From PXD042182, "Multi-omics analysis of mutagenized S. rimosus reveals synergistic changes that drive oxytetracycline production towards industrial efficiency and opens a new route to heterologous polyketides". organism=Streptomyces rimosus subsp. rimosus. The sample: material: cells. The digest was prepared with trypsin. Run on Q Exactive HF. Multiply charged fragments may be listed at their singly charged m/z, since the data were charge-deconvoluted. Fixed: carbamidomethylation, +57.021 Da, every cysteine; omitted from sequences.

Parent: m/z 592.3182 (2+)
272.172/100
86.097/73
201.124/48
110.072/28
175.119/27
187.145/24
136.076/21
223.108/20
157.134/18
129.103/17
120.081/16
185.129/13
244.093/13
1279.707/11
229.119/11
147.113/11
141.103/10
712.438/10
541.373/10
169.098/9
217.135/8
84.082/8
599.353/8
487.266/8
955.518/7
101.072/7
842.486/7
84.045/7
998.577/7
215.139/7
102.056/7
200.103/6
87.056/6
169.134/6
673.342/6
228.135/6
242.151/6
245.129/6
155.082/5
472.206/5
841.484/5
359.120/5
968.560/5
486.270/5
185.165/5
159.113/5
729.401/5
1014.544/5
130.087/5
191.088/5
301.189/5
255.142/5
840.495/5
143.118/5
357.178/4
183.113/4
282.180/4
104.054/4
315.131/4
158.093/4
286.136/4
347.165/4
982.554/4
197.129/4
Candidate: DIDGALIVDPR (0.99)
Theoretical neutral mass: 1182.6245 Da; Mass error: -2.2 ppm; Share of listed intensity explained: 49%; Protein match: ABC-2 family transporter protein (SRIMR7_32620, A0ABY3ZAV4); Protein positions: 108-118; Organism: Streptomyces rimosus; Precursor neutral mass: 1182.622 Da; Stretches of unproven order: D1-I2, G4-A5, V8-D9
Interpreted peaks:
m/z 86.097: imm L/I
m/z 157.134: int(AL-CO)
m/z 158.093: y1-NH3+
m/z 175.119: y1+
m/z 185.129: int(AL)
m/z 201.124: a2+
m/z 229.119: b2+
m/z 242.151: int(GAL)
m/z 244.093: int(DGA)
m/z 272.172: y2+
m/z 357.178: int(IDGA)
m/z 472.206: b5+
m/z 486.270: y4+
m/z 599.353: y5+
m/z 712.438: y6+
m/z 840.495: y8+
m/z 955.518: y9+